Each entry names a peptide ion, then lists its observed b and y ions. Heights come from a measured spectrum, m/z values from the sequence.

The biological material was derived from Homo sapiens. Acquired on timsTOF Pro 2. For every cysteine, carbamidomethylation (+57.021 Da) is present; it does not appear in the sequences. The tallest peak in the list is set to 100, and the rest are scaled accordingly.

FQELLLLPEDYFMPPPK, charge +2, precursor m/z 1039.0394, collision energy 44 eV
276.134/27 "b(2)"
405.177/64 "b(3)"
438.271/27 "y(4)"
518.261/62 "b(4)"
631.345/83 "b(5)"
716.380/27 "y(6)"
744.429/100 "b(6)"
857.513/26 "b(7)"
1220.566/40 "y(10)"
1639.808/11 "b(13)"

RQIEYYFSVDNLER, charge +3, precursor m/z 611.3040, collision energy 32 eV
264.150/44 "b(4)++"
304.162/44 "y(2)"
398.251/18 "b(3)"
417.246/50 "y(3)"
490.246/33 "y(8)++"
527.294/60 "b(4)"
531.289/63 "y(4)"
646.315/52 "y(5)"
651.312/30 "b(10)++"
690.357/100 "b(5)"
745.384/8 "y(6)"
832.416/44 "y(7)"
853.420/64 "b(6)"
979.484/16 "y(8)"
1000.489/21 "b(7)"
1142.548/34 "y(9)"

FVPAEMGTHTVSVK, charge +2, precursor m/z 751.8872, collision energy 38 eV
247.144/53 "b(2)"
333.213/100 "y(3)"
344.197/42 "b(3)"
544.277/41 "b(5)"
670.388/24 "y(6)"
675.317/38 "b(6)"
771.436/50 "y(7)"
828.457/34 "y(8)"
959.498/47 "y(9)"
1088.541/41 "y(10)"
1159.578/23 "y(11)"
1256.630/23 "y(12)"

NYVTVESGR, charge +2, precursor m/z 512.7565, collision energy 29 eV
278.114/13 "b(2)"
319.172/15 "y(3)"
377.182/27 "b(3)"
448.215/25 "y(4)"
478.230/9 "b(4)"
547.283/26 "y(5)"
648.331/100 "y(6)"
747.400/64 "y(7)"
793.373/7 "b(7)"
910.463/11 "y(8)"

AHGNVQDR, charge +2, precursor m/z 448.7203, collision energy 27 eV
209.103/17 "b(2)"
266.125/12 "b(3)"
290.146/16 "y(2)"
380.168/20 "b(4)"
418.204/15 "y(3)"
479.236/32 "b(5)"
517.273/38 "y(4)"
607.295/30 "b(6)"
631.316/40 "y(5)"
688.337/100 "y(6)"
722.322/28 "b(7)"
825.396/16 "y(7)"

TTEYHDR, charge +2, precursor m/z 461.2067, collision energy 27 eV
203.103/12 "b(2)"
290.146/14 "y(2)"
332.145/12 "b(3)"
427.205/31 "y(3)"
590.268/100 "y(4)"
719.311/90 "y(5)"
820.358/24 "y(6)"

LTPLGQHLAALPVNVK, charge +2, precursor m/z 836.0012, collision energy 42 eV
246.181/22 "y(2)"
312.192/18 "b(3)"
360.224/30 "y(3)"
425.276/14 "b(4)"
482.297/28 "b(5)"
556.345/100 "y(5)"
610.356/16 "b(6)"
669.429/52 "y(6)"
740.466/30 "y(7)"
747.415/7 "b(7)"
811.504/7 "y(8)"
860.499/15 "b(8)"
924.588/7 "y(9)"
931.536/34 "b(9)"
1002.573/16 "b(10)"
1061.647/7 "y(10)"
1115.657/7 "b(11)"
1246.727/7 "y(12)"
1311.778/15 "b(13)"

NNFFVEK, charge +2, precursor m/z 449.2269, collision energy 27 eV
229.093/67 "b(2)"
276.155/45 "y(2)"
375.224/100 "y(3)"
376.162/89 "b(3)"
522.292/81 "y(4)"
622.298/28 "b(5)"
669.361/69 "y(5)"
751.341/10 "b(6)"
783.404/18 "y(6)"

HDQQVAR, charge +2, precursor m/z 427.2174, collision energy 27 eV
246.156/54 "y(2)"
253.093/26 "b(2)"
345.224/19 "y(3)"
381.152/7 "b(3)"
473.283/35 "y(4)"
509.210/49 "b(4)"
601.342/73 "y(5)"
608.279/23 "b(5)"
679.316/23 "b(6)"
716.369/100 "y(6)"

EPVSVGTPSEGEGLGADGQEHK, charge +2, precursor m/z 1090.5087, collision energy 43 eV
413.203/100 "b(4)"
512.271/17 "b(5)"
569.293/45 "b(6)"
598.294/76 "y(5)"
670.341/79 "b(7)"
713.321/36 "y(6)"
983.468/45 "b(10)"
1011.485/41 "y(10)"
1140.528/48 "y(11)"

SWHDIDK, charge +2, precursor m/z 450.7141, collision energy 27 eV
262.140/18 "y(2)"
274.119/32 "b(2)"
375.224/24 "y(3)"
411.178/72 "b(3)"
490.251/46 "y(4)"
526.204/33 "b(4)"
627.310/100 "y(5)"
639.289/15 "b(5)"
754.315/28 "b(6)"
813.389/28 "y(6)"

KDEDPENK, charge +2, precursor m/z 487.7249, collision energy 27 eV
244.129/50 "b(2)"
261.156/34 "y(2)"
373.172/50 "b(3)"
390.198/39 "y(3)"
487.251/94 "y(4)"
488.199/96 "b(4)"
585.251/21 "b(5)"
602.278/20 "y(5)"
714.294/18 "b(6)"
731.321/21 "y(6)"
828.337/24 "b(7)"
846.348/100 "y(7)"

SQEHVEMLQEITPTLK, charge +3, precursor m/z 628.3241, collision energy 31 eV
260.197/25 "y(2)"
345.140/28 "b(3)"
355.659/54 "b(6)++"
361.245/20 "y(3)"
421.179/94 "b(7)++"
458.297/93 "y(4)"
465.269/29 "y(8)++"
477.721/57 "b(8)++"
482.199/50 "b(4)"
521.811/34 "y(9)++"
541.750/64 "b(9)++"
559.345/100 "y(5)"
581.268/41 "b(5)"
606.272/86 "b(10)++"
672.429/95 "y(6)"
710.310/70 "b(6)"
761.864/34 "b(13)++"
801.472/54 "y(7)"
834.437/19 "y(14)++"
841.351/54 "b(7)"
929.530/35 "y(8)"
954.435/26 "b(8)"
1042.614/13 "y(9)"